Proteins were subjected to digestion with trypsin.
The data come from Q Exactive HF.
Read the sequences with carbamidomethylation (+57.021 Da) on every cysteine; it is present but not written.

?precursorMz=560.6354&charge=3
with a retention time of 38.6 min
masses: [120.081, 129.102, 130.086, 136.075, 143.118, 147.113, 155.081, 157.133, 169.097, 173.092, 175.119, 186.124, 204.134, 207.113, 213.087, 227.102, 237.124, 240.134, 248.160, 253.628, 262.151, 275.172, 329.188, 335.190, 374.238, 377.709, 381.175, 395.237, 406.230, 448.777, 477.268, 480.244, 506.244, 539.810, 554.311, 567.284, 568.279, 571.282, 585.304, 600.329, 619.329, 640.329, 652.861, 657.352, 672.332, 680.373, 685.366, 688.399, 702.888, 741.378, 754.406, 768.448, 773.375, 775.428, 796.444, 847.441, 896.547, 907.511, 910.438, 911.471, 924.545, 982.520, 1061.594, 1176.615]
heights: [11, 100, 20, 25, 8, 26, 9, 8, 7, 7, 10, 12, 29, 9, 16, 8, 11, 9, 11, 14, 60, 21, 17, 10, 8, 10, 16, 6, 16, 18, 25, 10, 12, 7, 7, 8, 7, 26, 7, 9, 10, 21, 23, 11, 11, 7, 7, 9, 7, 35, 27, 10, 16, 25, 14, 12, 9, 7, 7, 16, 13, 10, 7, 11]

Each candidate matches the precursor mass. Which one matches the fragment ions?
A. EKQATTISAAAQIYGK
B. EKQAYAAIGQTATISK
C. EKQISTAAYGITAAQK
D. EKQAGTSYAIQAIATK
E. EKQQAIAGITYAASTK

E fits best. Series b and y, matched ions: 3 for A, 1 for B, 3 for C, 2 for D and 10 for E.

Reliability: almost certain
Fragment assignments: 147.113 y1 +K, 248.160 y2 +T, 335.190 y3 +S, 406.230 y4 +A, 477.268 y5 +A, 640.329 y6 +Y, 741.378 y7 +T, 911.471 y9 +GI, 982.520 y10 +A, 585.304 b5, 129.102 y1-H2O, 130.086 y1-NH3, 240.134 b2-H2O, 567.284 b5-H2O, 568.279 b5-NH3, 680.373 b6-H2O, 136.075 imm. Y
Likely co-fragmented peptide: KGQFRPPLPGPEVAGK [z=3] - 186.124 b2, 204.134 y2, 275.172 y3, 374.238 y4, 657.352 y7, 754.406 y8, 924.545 b8, 1061.594 y11